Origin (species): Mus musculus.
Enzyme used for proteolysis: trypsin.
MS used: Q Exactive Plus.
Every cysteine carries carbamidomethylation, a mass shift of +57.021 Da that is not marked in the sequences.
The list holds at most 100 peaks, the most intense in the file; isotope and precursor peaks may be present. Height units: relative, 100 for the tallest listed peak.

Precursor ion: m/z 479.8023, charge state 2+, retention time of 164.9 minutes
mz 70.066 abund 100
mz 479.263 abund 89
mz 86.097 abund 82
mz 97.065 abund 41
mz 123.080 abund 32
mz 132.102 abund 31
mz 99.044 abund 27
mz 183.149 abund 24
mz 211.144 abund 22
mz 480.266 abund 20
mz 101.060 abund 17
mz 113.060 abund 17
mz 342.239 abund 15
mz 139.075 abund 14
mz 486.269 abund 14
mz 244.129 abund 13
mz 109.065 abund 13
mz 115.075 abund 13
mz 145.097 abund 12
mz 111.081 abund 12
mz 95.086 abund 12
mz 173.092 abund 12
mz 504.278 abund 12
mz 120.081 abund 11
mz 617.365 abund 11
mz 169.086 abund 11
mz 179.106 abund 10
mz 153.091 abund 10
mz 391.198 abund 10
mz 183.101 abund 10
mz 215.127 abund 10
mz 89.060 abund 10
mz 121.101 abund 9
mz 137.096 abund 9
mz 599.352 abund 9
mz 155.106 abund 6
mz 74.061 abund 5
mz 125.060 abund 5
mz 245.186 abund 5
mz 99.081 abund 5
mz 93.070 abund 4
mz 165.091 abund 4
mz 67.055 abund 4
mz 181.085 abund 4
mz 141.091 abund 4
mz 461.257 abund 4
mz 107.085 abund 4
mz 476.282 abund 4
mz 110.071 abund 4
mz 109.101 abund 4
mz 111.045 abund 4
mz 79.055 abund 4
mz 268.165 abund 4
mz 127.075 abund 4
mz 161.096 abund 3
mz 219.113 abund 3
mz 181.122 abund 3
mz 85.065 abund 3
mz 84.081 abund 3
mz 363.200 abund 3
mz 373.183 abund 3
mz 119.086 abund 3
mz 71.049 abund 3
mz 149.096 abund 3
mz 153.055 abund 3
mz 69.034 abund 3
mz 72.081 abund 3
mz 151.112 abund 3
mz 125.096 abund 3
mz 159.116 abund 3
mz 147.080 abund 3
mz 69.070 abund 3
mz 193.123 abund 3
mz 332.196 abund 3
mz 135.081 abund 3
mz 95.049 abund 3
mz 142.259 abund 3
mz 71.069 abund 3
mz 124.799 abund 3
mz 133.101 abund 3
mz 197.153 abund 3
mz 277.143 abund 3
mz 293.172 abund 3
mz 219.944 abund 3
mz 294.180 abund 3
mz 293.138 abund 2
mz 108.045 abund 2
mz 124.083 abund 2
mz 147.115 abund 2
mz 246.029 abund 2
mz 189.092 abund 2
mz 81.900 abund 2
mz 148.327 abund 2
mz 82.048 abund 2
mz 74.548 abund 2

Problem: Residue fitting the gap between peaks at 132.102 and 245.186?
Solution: With a residue mass of 113.084, leucine or isoleucine (L/I) matches the gap of 113.084.

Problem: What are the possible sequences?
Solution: TAAFLLPIL, probability 0.90; TAAFLIPLL, probability 0.10
I/L variants: identical fragment masses.

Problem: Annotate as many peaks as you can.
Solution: 70.066 imm P | 86.097 imm L/I | 132.102 y1 | 183.149 LP-CO internal | 211.144 LP internal | 342.239 y3 | 486.269 b5-H2O | 244.129 b3 | 145.097 a2 | 173.092 b2 | 504.278 b5 | 120.081 imm F | 617.365 b6 | 391.198 b4 | 599.352 b6-H2O | 74.061 a1 | 245.186 y2 | 219.113 AF internal | 363.200 a4 | 373.183 b4-H2O | 332.196 AFL internal | 71.069 imm P+i

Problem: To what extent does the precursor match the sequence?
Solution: Taking 479.8022 as the calculated m/z, the error equals +0.1 ppm.

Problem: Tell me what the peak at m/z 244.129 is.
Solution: The identity of the m/z 244.129 peak is b3: the first 3 residues (TAA), charge 1+.